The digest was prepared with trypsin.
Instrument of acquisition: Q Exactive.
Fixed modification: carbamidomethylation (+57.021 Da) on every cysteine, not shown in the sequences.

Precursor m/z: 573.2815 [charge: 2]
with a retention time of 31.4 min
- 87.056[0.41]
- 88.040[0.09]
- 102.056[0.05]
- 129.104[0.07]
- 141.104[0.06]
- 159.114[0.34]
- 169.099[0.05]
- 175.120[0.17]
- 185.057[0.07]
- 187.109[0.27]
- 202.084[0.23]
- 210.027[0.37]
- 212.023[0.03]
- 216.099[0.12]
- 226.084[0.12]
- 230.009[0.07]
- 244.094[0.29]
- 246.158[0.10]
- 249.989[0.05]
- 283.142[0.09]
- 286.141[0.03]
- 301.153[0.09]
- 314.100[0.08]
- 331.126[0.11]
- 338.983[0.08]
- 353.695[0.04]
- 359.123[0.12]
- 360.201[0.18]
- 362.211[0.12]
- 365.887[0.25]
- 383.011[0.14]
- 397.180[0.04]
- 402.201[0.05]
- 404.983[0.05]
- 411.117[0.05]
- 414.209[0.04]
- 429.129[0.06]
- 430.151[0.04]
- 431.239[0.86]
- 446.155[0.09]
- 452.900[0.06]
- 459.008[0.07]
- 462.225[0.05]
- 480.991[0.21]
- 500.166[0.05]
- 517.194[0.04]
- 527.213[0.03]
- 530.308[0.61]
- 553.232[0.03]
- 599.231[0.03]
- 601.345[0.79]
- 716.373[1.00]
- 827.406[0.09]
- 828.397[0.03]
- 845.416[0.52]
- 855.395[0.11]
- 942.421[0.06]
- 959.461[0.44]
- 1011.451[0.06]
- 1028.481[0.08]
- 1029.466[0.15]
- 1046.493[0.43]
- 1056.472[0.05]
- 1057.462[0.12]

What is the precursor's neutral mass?
(m/z − 1.00728) × 2 = 1144.548 Da.

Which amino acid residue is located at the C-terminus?
R, arginine.

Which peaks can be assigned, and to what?
175.120 y(1) +R, 246.158 y(2) +A, 360.201 y(3) +N, 431.239 y(4) +A, 530.308 y(5) +V, 601.345 y(6) +A, 716.373 y(7) +D, 845.416 y(8) +E, 959.461 y(9) +N, 1046.493 y(10) +S, 187.109 b(2) +VS, 301.153 b(3) +N, 414.209 y(4)-NH3, 827.406 y(8)-H2O, 828.397 y(8)-NH3, 1028.481 y(10)-H2O, 1029.466 y(10)-NH3, 169.099 b(2)-H2O, 283.142 b(3)-H2O, 527.213 b(5)-H2O, 599.231 b(6)-NH3, 159.114 a(2), 202.084 SN internal, 216.099 NE-CO internal, 226.084 NE-H2O internal, 244.094 NE internal, 286.141 DAV internal, 331.126 SNE internal, 359.123 NED internal, 446.155 SNED internal, 87.056 Imm-N, 88.040 Imm-D, 102.056 Imm-E

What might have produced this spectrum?
VSNEDAVANAR (confidence 99%)

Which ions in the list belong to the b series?
b2 and b3.

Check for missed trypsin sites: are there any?
None were missed.

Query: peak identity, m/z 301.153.
m/z 301.153 corresponds to b(3), i.e. the first 3 residues (VSN), charge 1+.